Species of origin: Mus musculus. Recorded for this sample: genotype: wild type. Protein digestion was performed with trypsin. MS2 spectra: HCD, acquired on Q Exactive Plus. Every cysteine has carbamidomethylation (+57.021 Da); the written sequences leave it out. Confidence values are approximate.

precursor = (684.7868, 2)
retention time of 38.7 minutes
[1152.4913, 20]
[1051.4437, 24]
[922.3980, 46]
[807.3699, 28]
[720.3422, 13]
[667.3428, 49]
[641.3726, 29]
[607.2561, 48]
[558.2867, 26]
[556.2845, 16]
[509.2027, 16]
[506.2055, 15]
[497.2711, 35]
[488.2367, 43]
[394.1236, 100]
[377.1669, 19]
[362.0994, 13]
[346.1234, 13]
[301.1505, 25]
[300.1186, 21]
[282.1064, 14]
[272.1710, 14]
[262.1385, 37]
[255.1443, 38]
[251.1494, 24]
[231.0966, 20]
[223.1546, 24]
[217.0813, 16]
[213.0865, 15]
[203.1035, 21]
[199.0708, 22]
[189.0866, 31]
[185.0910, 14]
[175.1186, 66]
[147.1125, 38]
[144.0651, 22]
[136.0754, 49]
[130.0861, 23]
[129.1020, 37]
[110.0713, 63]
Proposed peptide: DTTEDSITEDDK 0.99
Order not fixed by the main ion series: D1-T2
Assignments:
[1152.4913, 20] y10
[1051.4437, 24] y9
[922.3980, 46] y8
[807.3699, 28] y7
[720.3422, 13] y6
[667.3428, 49] ?
[641.3726, 29] ?
[607.2561, 48] y5
[558.2867, 26] ?
[556.2845, 16] ?
[509.2027, 16] ?
[506.2055, 15] y4
[497.2711, 35] ?
[488.2367, 43] ?
[394.1236, 100] ?
[377.1669, 19] y3
[362.0994, 13] ?
[346.1234, 13] int. TED
[301.1505, 25] ?
[300.1186, 21] b3-H2O
[282.1064, 14] ?
[272.1710, 14] ?
[262.1385, 37] y2
[255.1443, 38] ?
[251.1494, 24] ?
[231.0966, 20] ?
[223.1546, 24] ?
[217.0813, 16] b2
[213.0865, 15] ?
[203.1035, 21] ?
[199.0708, 22] b2-H2O
[189.0866, 31] a2
[185.0910, 14] ?
[175.1186, 66] ?
[147.1125, 38] y1
[144.0651, 22] ?
[136.0754, 49] ?
[130.0861, 23] y1-NH3
[129.1020, 37] y1-H2O
[110.0713, 63] ?